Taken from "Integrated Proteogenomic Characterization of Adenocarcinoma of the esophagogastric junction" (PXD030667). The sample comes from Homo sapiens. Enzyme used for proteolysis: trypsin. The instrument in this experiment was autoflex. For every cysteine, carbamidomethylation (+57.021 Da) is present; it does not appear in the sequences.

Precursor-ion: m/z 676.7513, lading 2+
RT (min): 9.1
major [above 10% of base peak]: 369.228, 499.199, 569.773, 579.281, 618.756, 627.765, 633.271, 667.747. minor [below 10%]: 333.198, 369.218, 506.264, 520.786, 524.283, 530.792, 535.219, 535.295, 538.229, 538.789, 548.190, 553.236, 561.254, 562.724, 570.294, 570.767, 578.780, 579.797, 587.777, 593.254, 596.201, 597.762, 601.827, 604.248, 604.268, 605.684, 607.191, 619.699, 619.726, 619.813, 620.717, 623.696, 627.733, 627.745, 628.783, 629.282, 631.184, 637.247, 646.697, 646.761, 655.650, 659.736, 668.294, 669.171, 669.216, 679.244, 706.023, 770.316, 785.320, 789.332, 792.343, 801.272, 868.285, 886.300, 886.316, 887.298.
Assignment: EKS(ph)KS(ph)PS(ph)PPR
Certainty: 30%
Neutral mass: 1351.488 Da
Fragment annotation: 667.747 [parent-H2O++]; 627.765 [parent-H3PO4++]; 499.199 [y8-H3PO4++]; 633.271 [y5]; 369.228 [y3]; 535.295 [y5-H3PO4]; 886.316 [b7-H3PO4]; 535.219 [b4-H2O]; 553.236 [b4]; 548.190 [y8++]